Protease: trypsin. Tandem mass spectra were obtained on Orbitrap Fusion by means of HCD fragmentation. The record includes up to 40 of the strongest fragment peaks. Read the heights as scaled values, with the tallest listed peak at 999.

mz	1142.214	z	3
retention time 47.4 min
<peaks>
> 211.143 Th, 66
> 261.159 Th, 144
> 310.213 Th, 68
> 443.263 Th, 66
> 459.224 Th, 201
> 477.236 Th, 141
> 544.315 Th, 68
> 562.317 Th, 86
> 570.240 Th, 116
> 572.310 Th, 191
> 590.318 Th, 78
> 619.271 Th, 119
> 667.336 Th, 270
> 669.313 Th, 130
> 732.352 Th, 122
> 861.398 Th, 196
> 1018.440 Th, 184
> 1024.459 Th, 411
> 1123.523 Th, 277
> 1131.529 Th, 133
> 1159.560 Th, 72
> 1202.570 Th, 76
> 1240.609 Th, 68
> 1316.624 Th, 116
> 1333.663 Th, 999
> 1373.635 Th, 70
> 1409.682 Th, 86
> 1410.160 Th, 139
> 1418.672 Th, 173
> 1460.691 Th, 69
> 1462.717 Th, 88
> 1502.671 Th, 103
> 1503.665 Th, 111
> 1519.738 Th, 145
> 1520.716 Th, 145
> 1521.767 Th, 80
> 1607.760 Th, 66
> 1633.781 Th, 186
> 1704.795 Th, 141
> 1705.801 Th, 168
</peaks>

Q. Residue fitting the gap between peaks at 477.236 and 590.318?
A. Gap 113.082: leucine or isoleucine (L/I), residue mass 113.084.

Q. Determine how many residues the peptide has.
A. 30 amino acid residues.

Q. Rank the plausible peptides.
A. FLESIPDDEIVGYEIANGEPIVYELDQDNK (prob. 98%)

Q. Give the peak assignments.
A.
  619.271 y5
  732.352 y6
  861.398 y7
  1024.459 y8
  1123.523 y9
  1333.663 y11
  667.336 y11²⁺
  1462.717 y12
  1519.738 y13
  1633.781 y14
  1704.795 y15
  261.159 b2
  477.236 b4
  590.318 b5
  1159.560 b10
  1607.760 b14
  1316.624 y11-NH3
  459.224 b4-H2O
  572.310 b5-H2O
  1240.609 b11-H2O
  1460.691 b13-H2O
  211.143 internal-IP
  310.213 internal-PIV
  570.240 internal-PDDEI
  669.313 internal-PDDEIV
  1705.801 y15 13C

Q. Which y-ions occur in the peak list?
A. y5, y6, y7, y8, y9, y11, y12, y13, y14 and y15.

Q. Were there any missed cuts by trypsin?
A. Missed cleavages: none.